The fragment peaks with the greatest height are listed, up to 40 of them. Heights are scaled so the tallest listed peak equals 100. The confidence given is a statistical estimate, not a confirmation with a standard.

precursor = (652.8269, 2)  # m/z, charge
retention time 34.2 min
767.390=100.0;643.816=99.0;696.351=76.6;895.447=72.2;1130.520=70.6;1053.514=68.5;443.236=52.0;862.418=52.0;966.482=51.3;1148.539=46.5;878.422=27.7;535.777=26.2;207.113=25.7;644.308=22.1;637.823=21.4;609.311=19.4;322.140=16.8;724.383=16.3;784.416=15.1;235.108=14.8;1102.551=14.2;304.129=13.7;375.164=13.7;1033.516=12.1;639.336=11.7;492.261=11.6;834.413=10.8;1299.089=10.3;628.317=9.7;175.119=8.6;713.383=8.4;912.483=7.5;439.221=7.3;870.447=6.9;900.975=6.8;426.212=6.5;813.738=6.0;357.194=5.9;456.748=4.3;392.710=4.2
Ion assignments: {"y1 +R": 175.119, "y4 +PGN": 443.236, "y7 +GGR": 713.383, "y7^2+": 357.194, "y8 +A": 784.416, "y8^2+": 392.710, "y9 +Q": 912.483, "y10^2+ +A": 492.261, "y11^2+ +S": 535.777, "y12^2+ +F": 609.311, "b2 +SF": 235.108, "b3 +S": 322.140, "b9": 862.418, "y4-17": 426.212, "y6-17": 639.336, "y7-17": 696.351, "y8-17": 767.390, "y9-17": 895.447, "y10-17": 966.482, "y11-17": 1053.514, "b3-18": 304.129, "b4-18": 375.164, "a2": 207.113, "precursor-18^2+": 643.816, "precursor-17^2+": 644.308}
Suggested sequence: SFSAQAGGRPGNR, probability 99%
PTMs: none
Formula: C53H85N21O18
Monoisotopic mass: 1303.6381 Da
Precursor error: +0.8 ppm
Share of listed intensity explained: 75%
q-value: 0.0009
Species: Mus musculus
Neutral mass: 1303.639 Da
Order not shown by the fragments: G7-R9, P10-N12

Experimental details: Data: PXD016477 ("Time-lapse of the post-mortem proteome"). Source species: Mus musculus. Dentaries cleaned, crushed, HCl-demineralised; pellet resuspended in ammonium bicarbonate/DTT/urea, trypsin digested; nano-LC C18 120 min gradient on Q Exactive, DDA top-10, label-free spectral counting. The sample: strain: CBB6F1; material: mandible (dentary); genotype: wild type; treatment: post-mortem at 21 °C; time: 24 h post-mortem. Protein digestion was performed with trypsin. Which instrument? Q Exactive.